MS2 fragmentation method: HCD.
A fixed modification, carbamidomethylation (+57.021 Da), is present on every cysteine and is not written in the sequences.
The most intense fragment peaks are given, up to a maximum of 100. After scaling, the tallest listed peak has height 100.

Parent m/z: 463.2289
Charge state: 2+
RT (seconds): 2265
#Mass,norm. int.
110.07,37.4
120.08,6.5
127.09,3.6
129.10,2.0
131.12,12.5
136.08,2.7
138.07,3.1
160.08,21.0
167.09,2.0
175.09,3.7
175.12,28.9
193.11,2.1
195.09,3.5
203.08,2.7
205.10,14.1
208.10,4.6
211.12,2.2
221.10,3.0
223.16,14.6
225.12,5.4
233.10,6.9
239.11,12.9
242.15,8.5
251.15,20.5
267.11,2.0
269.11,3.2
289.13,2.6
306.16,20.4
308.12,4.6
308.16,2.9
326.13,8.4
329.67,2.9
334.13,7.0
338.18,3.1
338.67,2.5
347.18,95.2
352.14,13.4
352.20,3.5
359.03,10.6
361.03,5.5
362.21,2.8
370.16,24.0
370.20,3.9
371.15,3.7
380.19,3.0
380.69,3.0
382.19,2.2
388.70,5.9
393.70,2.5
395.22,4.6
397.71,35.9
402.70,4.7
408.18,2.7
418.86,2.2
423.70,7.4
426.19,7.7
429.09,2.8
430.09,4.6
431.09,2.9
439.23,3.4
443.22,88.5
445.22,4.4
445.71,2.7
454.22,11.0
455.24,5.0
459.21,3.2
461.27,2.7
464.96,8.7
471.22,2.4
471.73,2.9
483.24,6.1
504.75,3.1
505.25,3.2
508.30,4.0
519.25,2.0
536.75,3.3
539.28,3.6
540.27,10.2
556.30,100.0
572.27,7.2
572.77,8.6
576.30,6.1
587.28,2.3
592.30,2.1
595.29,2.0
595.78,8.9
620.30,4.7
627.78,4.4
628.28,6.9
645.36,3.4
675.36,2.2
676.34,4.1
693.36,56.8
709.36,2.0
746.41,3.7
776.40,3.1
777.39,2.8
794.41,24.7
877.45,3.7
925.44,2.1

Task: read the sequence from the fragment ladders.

The precursor has m/z 463.2289 and charge 2+, which gives a neutral mass of 924.443 Da.

y-ion series, C-terminus onward, starting at 19.018 (water plus a proton):
y1 175.12: +156.10 = R
y2 306.16: +131.04 = M
y3 443.22: +137.06 = H
y4 556.30: +113.08 = L/I
y5 693.36: +137.06 = H
y6 794.41: +101.05 = T
The last y ion falls 131.04 short of MH+, which corresponds to M

Starting from a proton (1.007), the b series reads from the N-terminus:
b2 233.10: +232.09 = a gap (could be M + T, in either order)
b3 370.16: +137.06 = H
b4 483.24: +113.08 = L/I
b5 620.30: +137.06 = H
Last b -> MH+ - H2O (whole peptide): 287.14 = a gap (could be M + R, or T + W, in either order)

The peptide in the match is MTHLHMR, at 924.442 Da by calculation. The steps do not tell L from I, so the letters chosen there are not shown by the ladders.

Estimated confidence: secure, 99%
Assigned peaks:
mz,ion
556.30,y4
347.18,y5++
443.22,y3
693.36,y5
110.07,imm H
397.71,y6++
175.12,y1
794.41,y6
370.16,b3
251.15,internal HL
306.16,y2
223.16,internal HL-CO
205.10,a2
352.14,b3-H2O
239.11,internal TH
454.22,precursor-H2O++
426.19,y3-NH3
233.10,b2
483.24,b4
388.70,y6-H2O++
455.24,a4
620.30,b5
676.34,y5-NH3
539.28,y4-NH3
352.20,internal THL
269.11,internal HM
776.40,y6-H2O
221.10,internal TH-H2O
289.13,y2-NH3
338.67,y5-NH3++
211.12,internal TH-CO
382.19,internal LHM
592.30,a5
519.25,internal HLHM